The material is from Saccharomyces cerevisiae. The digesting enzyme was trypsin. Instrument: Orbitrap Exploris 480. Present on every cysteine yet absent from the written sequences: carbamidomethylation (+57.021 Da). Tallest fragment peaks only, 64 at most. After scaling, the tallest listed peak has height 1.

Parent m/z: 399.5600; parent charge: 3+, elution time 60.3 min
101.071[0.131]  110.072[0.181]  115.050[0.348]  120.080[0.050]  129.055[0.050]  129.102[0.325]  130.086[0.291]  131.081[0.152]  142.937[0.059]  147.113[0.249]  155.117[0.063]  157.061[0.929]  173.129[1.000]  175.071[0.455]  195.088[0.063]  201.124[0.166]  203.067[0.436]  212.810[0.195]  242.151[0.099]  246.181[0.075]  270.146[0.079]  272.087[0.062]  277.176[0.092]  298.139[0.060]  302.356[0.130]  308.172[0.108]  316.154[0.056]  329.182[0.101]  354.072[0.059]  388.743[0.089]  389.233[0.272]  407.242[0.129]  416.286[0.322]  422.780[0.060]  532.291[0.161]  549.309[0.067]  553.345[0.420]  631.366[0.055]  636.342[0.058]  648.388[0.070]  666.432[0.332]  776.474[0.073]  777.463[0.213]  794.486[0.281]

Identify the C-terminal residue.
That is lysine (K).

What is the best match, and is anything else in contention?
{"SDSIQLHGLVK": 0.99}

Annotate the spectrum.
101.071 (immonium Q), 110.072 (immonium H), 129.102 (y1-H2O), 130.086 (y1-NH3), 147.113 (y1), 173.129 (int(SI-CO)), 175.071 (a2), 195.088 (int(HG)), 201.124 (int(SI)), 203.067 (b2), 242.151 (int(IQ)), 246.181 (y2), 272.087 (b3-H2O), 277.176 (y5++), 308.172 (int(LHG)), 329.182 (int(SIQ)), 389.233 (y7-NH3++), 407.242 (int(HGLV)), 416.286 (y4), 553.345 (y5), 666.432 (y6), 777.463 (y7-NH3), 794.486 (y7)

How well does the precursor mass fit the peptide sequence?
theoretical_mz=399.5593; error=+1.7 ppm.

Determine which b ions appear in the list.
b2.